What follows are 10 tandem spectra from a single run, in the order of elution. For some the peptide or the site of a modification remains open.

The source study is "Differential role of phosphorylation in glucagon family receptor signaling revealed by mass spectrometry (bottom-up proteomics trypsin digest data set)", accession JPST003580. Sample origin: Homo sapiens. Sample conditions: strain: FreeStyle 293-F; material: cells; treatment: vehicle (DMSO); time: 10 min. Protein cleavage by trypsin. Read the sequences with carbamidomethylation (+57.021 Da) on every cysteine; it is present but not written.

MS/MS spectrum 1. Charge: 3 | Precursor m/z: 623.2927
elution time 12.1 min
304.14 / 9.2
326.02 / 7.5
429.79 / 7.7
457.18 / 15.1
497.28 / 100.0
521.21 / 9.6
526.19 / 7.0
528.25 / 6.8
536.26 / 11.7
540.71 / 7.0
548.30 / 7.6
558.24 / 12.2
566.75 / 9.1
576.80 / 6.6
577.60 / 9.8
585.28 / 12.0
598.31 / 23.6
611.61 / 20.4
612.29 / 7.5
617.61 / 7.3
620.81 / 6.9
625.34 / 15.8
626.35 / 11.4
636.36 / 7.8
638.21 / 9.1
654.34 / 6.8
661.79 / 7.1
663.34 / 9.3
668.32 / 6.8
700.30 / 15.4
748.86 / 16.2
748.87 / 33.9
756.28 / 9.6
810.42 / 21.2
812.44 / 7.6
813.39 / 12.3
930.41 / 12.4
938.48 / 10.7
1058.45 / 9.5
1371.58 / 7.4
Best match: ENQGDETQGQQPPQRR
Chance of being right: 0.60
Precursor neutral mass: 1866.856 Da
Peak identities: {"598.31": "y10 2+", "748.87": "y13 2+", "636.36": "y5-NH3", "654.34": "y11-NH3 2+", "526.19": "b5-H2O", "756.28": "b7-H2O", "617.61": "p-NH3 3+"}

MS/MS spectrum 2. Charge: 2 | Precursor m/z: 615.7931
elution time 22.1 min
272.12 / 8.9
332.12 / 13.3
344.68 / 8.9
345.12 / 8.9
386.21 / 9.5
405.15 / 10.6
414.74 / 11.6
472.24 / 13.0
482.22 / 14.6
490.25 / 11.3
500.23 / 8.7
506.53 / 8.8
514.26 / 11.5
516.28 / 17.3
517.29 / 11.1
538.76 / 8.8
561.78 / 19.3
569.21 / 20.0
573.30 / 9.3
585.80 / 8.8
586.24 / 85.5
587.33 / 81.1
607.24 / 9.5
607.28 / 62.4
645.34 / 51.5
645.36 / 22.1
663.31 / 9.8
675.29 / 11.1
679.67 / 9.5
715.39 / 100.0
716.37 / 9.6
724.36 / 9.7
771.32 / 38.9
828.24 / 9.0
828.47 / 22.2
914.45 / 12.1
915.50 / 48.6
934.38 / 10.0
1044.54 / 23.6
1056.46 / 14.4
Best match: RCGPDGQWVR
Chance of being right: 0.90
Calculated mass: 1229.5724 Da
Cleavages seen: 4 of 9
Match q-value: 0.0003
Precursor neutral mass: 1229.572 Da
Peak identities: {"645.34": "y5", "914.45": "y8", "586.24": "b5", "771.32": "b7", "1056.46": "b9", "569.21": "b5-NH3", "607.28": "p-NH3 2+"}

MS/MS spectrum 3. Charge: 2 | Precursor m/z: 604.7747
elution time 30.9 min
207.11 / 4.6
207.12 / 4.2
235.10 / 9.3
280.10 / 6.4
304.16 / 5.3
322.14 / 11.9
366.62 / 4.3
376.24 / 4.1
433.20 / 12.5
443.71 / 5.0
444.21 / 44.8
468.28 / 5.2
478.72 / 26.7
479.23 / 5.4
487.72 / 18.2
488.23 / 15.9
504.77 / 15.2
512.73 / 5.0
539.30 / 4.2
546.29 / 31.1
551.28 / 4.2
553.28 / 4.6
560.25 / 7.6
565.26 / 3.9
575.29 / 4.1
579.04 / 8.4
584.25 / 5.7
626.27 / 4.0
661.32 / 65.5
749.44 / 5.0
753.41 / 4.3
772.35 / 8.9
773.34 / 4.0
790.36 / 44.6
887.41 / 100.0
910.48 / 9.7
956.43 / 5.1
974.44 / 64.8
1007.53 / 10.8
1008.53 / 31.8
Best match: AYSPEDLEER
Chance of being right: 0.99
Calculated mass: 1207.5357 Da
Cleavages seen: 7 of 9
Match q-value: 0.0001
Precursor neutral mass: 1207.535 Da
Peak identities: {"304.16": "y2", "433.20": "y3", "546.29": "y4", "661.32": "y5", "790.36": "y6", "887.41": "y7", "444.21": "y7 2+", "974.44": "y8", "487.72": "y8 2+", "322.14": "b3", "772.35": "y6-H2O", "773.34": "y6-NH3", "956.43": "y8-H2O", "478.72": "y8-H2O 2+", "560.25": "y9-H2O 2+", "207.12": "a2", "584.25": "internal-PEDLE"}

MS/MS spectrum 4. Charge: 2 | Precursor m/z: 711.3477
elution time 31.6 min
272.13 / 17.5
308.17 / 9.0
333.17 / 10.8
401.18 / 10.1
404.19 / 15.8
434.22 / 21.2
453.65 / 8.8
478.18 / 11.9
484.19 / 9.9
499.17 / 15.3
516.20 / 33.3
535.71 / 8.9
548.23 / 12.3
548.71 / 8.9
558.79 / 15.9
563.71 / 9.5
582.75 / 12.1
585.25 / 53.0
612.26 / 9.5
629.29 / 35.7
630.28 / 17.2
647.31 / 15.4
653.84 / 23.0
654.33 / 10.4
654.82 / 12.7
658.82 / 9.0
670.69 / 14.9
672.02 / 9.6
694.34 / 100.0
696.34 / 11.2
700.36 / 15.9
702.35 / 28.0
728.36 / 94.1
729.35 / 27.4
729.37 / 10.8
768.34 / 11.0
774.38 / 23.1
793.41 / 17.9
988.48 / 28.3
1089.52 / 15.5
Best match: DREDLVPYTGEK
Chance of being right: 0.99
Calculated mass: 1420.6834 Da
Cleavages seen: 8 of 11
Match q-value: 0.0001
Precursor neutral mass: 1420.681 Da
Peak identities: {"333.17": "y3", "434.22": "y4", "694.34": "y6", "793.41": "y7", "653.84": "y11 2+", "272.13": "b2", "401.18": "b3", "516.20": "b4", "629.29": "b5", "728.36": "b6", "988.48": "b8", "1089.52": "b9", "499.17": "b4-NH3", "612.26": "b5-NH3", "700.36": "a6", "702.35": "p-H2O 2+", "548.23": "internal-PYTGE"}

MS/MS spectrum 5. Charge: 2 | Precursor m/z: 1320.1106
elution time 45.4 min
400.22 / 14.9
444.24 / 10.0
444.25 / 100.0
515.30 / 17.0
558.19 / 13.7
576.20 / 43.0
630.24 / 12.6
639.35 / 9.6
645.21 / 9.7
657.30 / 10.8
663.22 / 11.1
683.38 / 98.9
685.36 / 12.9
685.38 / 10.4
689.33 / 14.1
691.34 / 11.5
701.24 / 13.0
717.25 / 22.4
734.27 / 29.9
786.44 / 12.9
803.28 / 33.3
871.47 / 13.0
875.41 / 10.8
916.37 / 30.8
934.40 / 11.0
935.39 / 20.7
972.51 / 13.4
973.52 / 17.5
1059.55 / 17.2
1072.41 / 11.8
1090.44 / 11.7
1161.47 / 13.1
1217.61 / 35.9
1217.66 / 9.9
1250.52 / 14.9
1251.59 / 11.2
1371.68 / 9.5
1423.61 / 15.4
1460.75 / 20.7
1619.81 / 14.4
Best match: [Acetyl]-MEDSASASLSSAAATGTSTSTPAAPTAR
Chance of being right: 0.90
Calculated mass: 2638.2028 Da
Cleavages seen: 12 of 27
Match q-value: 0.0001
Precursor neutral mass: 2638.207 Da
Peak identities: {"444.25": "y4", "515.30": "y5", "683.38": "y7", "871.47": "y9", "972.51": "y10", "1059.55": "y11", "1217.61": "y13", "1460.75": "y16", "576.20": "b5", "663.22": "b6", "734.27": "b7", "1250.52": "b13", "1371.68": "y15-H2O", "558.19": "b5-H2O", "645.21": "b6-H2O", "803.28": "b8-H2O", "916.37": "b9-H2O", "1090.44": "b11-H2O", "1161.47": "b12-H2O"}

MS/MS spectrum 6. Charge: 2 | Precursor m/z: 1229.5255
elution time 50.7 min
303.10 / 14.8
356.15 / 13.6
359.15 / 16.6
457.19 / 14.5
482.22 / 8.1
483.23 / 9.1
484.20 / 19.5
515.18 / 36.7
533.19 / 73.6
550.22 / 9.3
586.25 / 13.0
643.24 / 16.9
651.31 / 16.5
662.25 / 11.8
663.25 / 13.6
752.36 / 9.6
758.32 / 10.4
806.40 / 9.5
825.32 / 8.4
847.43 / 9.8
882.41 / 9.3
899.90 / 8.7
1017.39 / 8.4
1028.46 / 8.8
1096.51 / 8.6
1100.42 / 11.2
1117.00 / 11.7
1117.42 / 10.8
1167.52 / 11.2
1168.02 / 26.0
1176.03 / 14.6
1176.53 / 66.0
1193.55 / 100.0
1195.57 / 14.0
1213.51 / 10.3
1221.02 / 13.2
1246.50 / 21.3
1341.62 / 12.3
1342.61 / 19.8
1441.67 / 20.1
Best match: no confident match
Precursor neutral mass: 2457.036 Da

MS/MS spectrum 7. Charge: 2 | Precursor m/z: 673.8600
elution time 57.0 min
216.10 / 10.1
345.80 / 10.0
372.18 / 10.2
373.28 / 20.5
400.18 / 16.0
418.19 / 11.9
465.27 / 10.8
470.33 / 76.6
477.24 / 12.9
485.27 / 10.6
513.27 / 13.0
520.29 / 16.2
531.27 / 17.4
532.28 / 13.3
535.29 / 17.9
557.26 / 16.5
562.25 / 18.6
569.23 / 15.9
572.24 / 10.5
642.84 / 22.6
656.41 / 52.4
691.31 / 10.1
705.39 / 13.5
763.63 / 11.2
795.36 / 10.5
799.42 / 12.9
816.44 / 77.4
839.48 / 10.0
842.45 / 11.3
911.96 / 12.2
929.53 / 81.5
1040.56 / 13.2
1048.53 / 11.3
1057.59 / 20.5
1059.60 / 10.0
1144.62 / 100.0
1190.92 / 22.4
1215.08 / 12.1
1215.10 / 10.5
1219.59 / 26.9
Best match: TTSQLCWPLLK
Chance of being right: 0.99
Calculated mass: 1345.7064 Da
Cleavages seen: 7 of 10
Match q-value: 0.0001
Precursor neutral mass: 1345.705 Da
Peak identities: {"373.28": "y3", "470.33": "y4", "656.41": "y5", "816.44": "y6", "929.53": "y7", "465.27": "y7 2+", "1057.59": "y8", "1144.62": "y9", "418.19": "b4", "531.27": "b5", "691.31": "b6", "799.42": "y6-NH3", "1040.56": "y8-NH3", "400.18": "b4-H2O", "513.27": "b5-H2O", "216.10": "internal-SQ", "557.26": "internal-LCWP"}

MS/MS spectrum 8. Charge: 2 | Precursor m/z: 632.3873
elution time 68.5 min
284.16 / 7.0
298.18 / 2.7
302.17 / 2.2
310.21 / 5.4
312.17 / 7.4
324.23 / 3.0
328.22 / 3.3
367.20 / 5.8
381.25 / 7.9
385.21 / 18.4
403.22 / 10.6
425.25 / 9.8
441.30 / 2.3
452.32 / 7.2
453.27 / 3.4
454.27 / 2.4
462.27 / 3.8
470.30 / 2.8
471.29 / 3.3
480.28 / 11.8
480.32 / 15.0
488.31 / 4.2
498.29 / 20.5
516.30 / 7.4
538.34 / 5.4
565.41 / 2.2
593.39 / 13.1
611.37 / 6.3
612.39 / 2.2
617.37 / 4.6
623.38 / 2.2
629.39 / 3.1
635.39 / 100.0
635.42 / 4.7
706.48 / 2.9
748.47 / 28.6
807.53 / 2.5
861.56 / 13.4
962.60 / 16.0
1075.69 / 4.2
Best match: GIPAPAKLGGARR
Chance of being right: 0.60
Precursor neutral mass: 1262.760 Da
Peak identities: {"516.30": "y5", "629.39": "y6", "635.39": "b7", "748.47": "b8", "617.37": "b7-H2O", "623.38": "p-H2O 2+"}

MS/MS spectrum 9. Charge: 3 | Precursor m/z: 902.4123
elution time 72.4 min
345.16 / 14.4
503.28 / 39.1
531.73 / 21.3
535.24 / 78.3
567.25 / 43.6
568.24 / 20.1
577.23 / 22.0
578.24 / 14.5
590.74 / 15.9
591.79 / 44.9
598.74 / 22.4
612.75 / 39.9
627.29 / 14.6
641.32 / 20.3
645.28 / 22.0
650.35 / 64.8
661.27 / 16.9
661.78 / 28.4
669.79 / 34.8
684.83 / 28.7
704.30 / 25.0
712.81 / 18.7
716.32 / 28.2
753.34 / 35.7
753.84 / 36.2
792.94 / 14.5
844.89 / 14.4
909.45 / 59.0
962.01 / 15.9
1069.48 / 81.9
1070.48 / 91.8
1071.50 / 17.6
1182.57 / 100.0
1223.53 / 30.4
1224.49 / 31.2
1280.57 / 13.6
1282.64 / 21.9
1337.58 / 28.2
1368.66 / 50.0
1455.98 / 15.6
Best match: LYHCAAYNCAISVICCVFNELK
Chance of being right: 0.99
Calculated mass: 2704.2270 Da
Cleavages seen: 12 of 21
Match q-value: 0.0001
Precursor neutral mass: 2704.215 Da
Peak identities: {"503.28": "y4", "650.35": "y5", "909.45": "y7", "1069.48": "y8", "535.24": "y8 2+", "1182.57": "y9", "591.79": "y9 2+", "641.32": "y10 2+", "1368.66": "y11", "684.83": "y11 2+", "645.28": "b5", "716.32": "b6", "577.23": "b9 2+", "1224.49": "b10", "612.75": "b10 2+", "1337.58": "b11", "712.81": "b12 2+", "1223.53": "b20 2+", "704.30": "b12-NH3 2+", "753.34": "b13-H2O 2+", "753.84": "b13-NH3 2+", "345.16": "internal-CAI", "1070.48": "y8 iso1"}

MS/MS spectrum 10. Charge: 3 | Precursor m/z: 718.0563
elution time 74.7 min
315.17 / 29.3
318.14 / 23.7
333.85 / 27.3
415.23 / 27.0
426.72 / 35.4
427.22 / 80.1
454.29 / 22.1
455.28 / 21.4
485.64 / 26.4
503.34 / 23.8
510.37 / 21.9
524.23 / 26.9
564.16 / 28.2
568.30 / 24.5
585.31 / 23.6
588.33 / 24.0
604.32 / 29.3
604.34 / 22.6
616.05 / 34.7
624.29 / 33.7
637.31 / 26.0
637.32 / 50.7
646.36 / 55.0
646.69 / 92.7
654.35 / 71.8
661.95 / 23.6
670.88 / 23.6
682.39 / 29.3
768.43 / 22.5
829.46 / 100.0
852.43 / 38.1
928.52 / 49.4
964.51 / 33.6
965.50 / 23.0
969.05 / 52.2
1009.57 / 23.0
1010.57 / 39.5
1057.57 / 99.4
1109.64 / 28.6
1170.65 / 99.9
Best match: NTPETVNLIIEVFVEVAHK
Chance of being right: 0.90
Calculated mass: 2151.1576 Da
Cleavages seen: 6 of 18
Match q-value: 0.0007
Precursor neutral mass: 2151.147 Da
Peak identities: {"682.39": "y6", "829.46": "y7", "415.23": "y7 2+", "928.52": "y8", "1057.57": "y9", "1170.65": "y10", "969.05": "y17 2+", "646.36": "y17 3+", "1010.57": "y18-H2O 2+", "624.29": "b6-H2O", "852.43": "b8-NH3", "964.51": "b9-H2O", "965.50": "b9-NH3", "315.17": "internal-TVN", "427.22": "internal-PETV", "455.28": "internal-IIEV", "646.69": "y17 3+ iso1"}